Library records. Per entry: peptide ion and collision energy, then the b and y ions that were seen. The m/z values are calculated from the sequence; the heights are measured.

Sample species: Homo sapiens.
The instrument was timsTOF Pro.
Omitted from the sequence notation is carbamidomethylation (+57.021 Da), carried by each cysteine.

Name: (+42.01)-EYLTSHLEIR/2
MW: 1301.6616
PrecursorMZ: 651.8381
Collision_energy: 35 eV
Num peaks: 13
288.203 94 y2
335.124 45 b2
417.246 60 y3
448.208 31 b3
530.330 65 y4
549.255 50 b4
667.389 34 y5
754.421 31 y6
773.346 18 b6
855.468 100 y7
968.552 86 y8
1015.473 29 b8
1131.616 31 y9

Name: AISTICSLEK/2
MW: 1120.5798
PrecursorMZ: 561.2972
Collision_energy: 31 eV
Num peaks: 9
272.160 13 b3
276.155 8 y2
373.208 9 b4
389.239 6 y3
476.271 35 y4
636.302 100 y5
749.386 45 y6
850.434 14 y7
937.466 57 y8

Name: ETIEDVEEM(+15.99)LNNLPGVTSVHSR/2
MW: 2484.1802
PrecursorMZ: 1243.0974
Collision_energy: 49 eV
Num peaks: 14
262.151 49 y2
344.182 48 b3
399.210 100 y3
498.278 45 y4
585.310 34 y5
588.251 42 b5
686.358 43 y6
687.320 18 b6
842.448 34 y8
939.501 50 y9
945.405 34 b8
1052.585 22 y10
1433.610 29 b12
1546.694 49 b13

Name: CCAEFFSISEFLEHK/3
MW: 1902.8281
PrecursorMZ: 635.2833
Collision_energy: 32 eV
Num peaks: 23
284.172 100 y2
321.069 56 b2
392.106 32 b3
401.708 45 y6++
413.214 37 y3
445.224 31 y7++
501.766 34 y8++
521.148 46 b4
526.298 29 y4
545.282 61 y9++
618.817 42 y10++
668.217 89 b5
673.367 44 y5
692.351 39 y11++
802.409 54 y6
815.285 53 b6
872.406 37 y14++
889.441 64 y7
902.317 58 b7
1002.525 24 y8
1089.557 22 y9
1236.626 6 y10
1512.737 6 y12